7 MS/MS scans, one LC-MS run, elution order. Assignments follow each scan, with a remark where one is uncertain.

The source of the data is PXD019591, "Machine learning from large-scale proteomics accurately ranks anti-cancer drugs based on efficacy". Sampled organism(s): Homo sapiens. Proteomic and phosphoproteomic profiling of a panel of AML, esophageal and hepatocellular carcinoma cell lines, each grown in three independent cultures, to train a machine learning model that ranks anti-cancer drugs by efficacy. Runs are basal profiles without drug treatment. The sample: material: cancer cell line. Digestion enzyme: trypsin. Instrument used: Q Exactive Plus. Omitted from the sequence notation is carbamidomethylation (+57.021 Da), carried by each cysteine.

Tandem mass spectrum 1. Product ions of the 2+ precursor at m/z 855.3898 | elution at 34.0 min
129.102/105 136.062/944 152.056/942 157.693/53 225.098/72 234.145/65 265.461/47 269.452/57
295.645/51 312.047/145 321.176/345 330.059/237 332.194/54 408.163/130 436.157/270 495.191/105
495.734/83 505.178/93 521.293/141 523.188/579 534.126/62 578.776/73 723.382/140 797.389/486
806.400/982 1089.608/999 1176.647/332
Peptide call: S[+79.9663]DNHSPAVVTTTVSSK
How sure: highly likely
Calculated mass: 1708.7669 Da
Protein: Ankyrin repeat domain-containing protein 17 (ANKRD17, O75179)
Residues: 1635-1650
Order taken from the database: S1-H4, P6-V9, T12-V13, S15-K16
Fragment assignments: 234.145 is y2, 321.176 is y3, 521.293 is y5, 723.382 is y7, 1089.608 is y11, 1176.647 is y12, 534.126 is b4, 129.102 is y1-H2O, 436.157 is b4-H3PO4, 523.188 is b5-H3PO4, 495.734 is b10-H3PO4++, 806.400 is precursor-H3PO4++, 225.098 is internal HS

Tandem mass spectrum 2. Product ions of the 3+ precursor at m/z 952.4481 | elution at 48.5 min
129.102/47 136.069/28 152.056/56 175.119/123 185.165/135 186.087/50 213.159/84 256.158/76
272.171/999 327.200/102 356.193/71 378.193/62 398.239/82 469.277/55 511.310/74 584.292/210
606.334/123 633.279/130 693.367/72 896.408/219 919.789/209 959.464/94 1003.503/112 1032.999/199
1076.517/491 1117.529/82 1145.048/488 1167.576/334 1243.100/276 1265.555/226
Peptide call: VINAAHSFYNGTTTLPISDEDRT[+79.9663]PR
How sure: almost certain
Calculated mass: 2854.3287 Da
Protein: GMP synthase [glutamine-hydrolyzing] (GMPS, P49915)
Residues: 296-320
Order taken from the database: V1-I2, F8-Y9, N10-L15, P16-T23
Fragment assignments: 175.119 is y1, 272.171 is y2, 1265.555 is y10, 633.279 is y10++, 213.159 is b2, 327.200 is b3, 398.239 is b4, 469.277 is b5, 606.334 is b6, 693.367 is b7, 1003.503 is b9, 511.310 is y4-H3PO4, 256.158 is y4-H3PO4++, 378.193 is y6-H3PO4++, 1167.576 is y10-H3PO4, 584.292 is y10-H3PO4++, 959.464 is y17-H3PO4++, 1032.999 is y18-H3PO4++, 1076.517 is y19-H3PO4++, 1145.048 is y20-H3PO4++, 185.165 is a2, 919.789 is precursor-H3PO4+++, 186.087 is internal NA

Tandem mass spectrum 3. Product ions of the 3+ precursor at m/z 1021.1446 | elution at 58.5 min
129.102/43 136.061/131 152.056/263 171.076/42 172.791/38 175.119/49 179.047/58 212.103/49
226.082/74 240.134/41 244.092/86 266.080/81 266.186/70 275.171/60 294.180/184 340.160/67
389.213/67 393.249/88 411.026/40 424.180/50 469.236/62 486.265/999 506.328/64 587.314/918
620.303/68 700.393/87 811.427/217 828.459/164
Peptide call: ENT[+79.9663]PPVVISADQMVNEDSQVQITPNQK
How sure: about even
Alternatives: ENTPPVVISADQMVNEDS[+79.9663]QVQITPNQK (less likely); ENTPPVVIS[+79.9663]ADQMVNEDSQVQITPNQK (less likely)
The site of the modification is ambiguous.
Protein: Telomere-associated protein RIF1 (RIF1, Q5UIP0)
Residues: 1386-1412
Fragment assignments, assuming the first: 275.171 is y2, 389.213 is y3, 486.265 is y4, 587.314 is y5, 700.393 is y6, 828.459 is y7, 244.092 is b2, 129.102 is y1-H2O, 469.236 is y4-NH3, 811.427 is y7-NH3, 226.082 is b2-H2O, 424.180 is b4-H3PO4, 620.303 is b6-H3PO4, 212.103 is internal PN, 294.180 is internal PPV, 340.160 is internal PNQ, 393.249 is internal PPVV

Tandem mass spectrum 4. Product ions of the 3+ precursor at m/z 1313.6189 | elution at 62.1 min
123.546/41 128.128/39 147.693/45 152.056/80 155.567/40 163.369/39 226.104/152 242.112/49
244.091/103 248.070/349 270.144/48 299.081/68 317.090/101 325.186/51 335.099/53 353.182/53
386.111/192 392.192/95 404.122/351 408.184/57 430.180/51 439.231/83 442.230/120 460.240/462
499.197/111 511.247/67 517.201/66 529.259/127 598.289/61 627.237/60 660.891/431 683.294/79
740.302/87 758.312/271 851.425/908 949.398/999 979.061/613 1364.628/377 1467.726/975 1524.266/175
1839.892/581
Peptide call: SCSSISTALPQVNEDLVSLPHQLPEASEPPQS[+79.9663]PSEK
How sure: highly likely
Calculated mass: 3937.8293 Da
Protein: Ubiquitin carboxyl-terminal hydrolase 36 (USP36, Q9P275)
Residues: 776-811
Order taken from the database: S1-C2, S4-E28, P29-Q31, P33-K36
Fragment assignments: 460.240 is y4, 627.237 is y5, 949.398 is y8, 248.070 is b2, 335.099 is b3, 442.230 is y4-H2O, 529.259 is y5-H3PO4, 851.425 is y8-H3PO4, 1364.628 is y13-H3PO4, 1839.892 is y17-H3PO4, 1467.726 is y27-H3PO4++, 1524.266 is y28-H3PO4++, 317.090 is b3-H2O, 404.122 is b4-H2O, 517.201 is b5-H2O, 244.091 is internal NE, 325.186 is internal PQV, 439.231 is internal PQVN, 683.294 is internal PQVNED

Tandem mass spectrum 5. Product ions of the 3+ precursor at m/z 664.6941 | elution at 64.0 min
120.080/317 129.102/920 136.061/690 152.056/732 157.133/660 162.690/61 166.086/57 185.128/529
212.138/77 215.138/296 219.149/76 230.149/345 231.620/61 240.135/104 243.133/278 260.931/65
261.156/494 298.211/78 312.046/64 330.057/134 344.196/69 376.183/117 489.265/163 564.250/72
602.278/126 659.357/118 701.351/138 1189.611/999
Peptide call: ALIEFTKPFVEEVIDNK
How sure: highly likely
Calculated mass: 1991.0615 Da
Protein: Glomulin (GLMN, Q92990)
Residues: 179-195
Order taken from the database: A1-L2, E4-T6, P8-V13, N16-K17
Fragment assignments: 261.156 is y2, 376.183 is y3, 489.265 is y4, 1189.611 is y10, 659.357 is y11++, 185.128 is b2, 298.211 is b3, 129.102 is y1-H2O, 157.133 is a2, 212.138 is internal TK-H2O, 215.138 is internal IE-CO, 230.149 is internal TK, 243.133 is internal IE, 344.196 is internal PFV, 602.278 is internal PFVEE, 701.351 is internal PFVEEV, 120.080 is Imm-F

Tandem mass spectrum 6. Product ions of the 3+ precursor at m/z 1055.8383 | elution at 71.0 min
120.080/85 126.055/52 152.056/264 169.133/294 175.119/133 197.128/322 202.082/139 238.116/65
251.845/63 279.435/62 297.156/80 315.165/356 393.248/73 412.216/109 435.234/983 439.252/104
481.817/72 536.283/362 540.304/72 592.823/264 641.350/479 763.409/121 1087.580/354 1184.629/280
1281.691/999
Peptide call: NSLPVPVLETYNTCDT[+79.9663]PPPLNNLTPYR
How sure: less likely
Alternatives: NSLPVPVLETYNT[+79.9663]CDTPPPLNNLTPYR (less likely); NSLPVPVLET[+79.9663]YNTCDTPPPLNNLTPYR (less likely); NSLPVPVLETY[+79.9663]NTCDTPPPLNNLTPYR (less likely)
The site of the modification is ambiguous.
Protein: Actin-binding protein WASF2 (WASF2, Q9Y6W5)
Residues: 114-140
Fragment assignments, assuming the first: 175.119 is y1, 435.234 is y3, 536.283 is y4, 763.409 is y6, 1087.580 is y9, 1184.629 is y10, 592.823 is y10++, 1281.691 is y11, 641.350 is y11++, 202.082 is b2, 315.165 is b3, 412.216 is b4, 297.156 is b3-H2O, 169.133 is internal PV-CO, 197.128 is internal PV, 393.248 is internal PVPV, 439.252 is internal PVLE, 540.304 is internal PVLET

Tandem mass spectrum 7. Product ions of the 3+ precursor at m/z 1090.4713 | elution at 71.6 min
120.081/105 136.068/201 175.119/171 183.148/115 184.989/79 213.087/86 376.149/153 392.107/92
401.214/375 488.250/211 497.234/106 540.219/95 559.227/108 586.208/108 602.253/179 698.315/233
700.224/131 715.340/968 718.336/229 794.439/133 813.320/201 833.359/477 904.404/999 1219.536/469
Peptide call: FAS[+79.9663]AENIPDLPYDYSSSLESVADETSPER
How sure: highly likely
Calculated mass: 3268.3973 Da
Protein: Biotin--protein ligase (HLCS, P50747)
Residues: 122-150
Order taken from the database: F1-N6, P8-L18, E19-V21, E24-T25, P27-E28
Fragment assignments: 175.119 is y1, 401.214 is y3, 488.250 is y4, 718.336 is y6, 833.359 is y7, 904.404 is y8, 1219.536 is y11, 700.224 is b6, 813.320 is b7, 602.253 is b6-H3PO4, 715.340 is b7-H3PO4, 213.087 is internal PD, 376.149 is internal PYD, 120.081 is Imm-F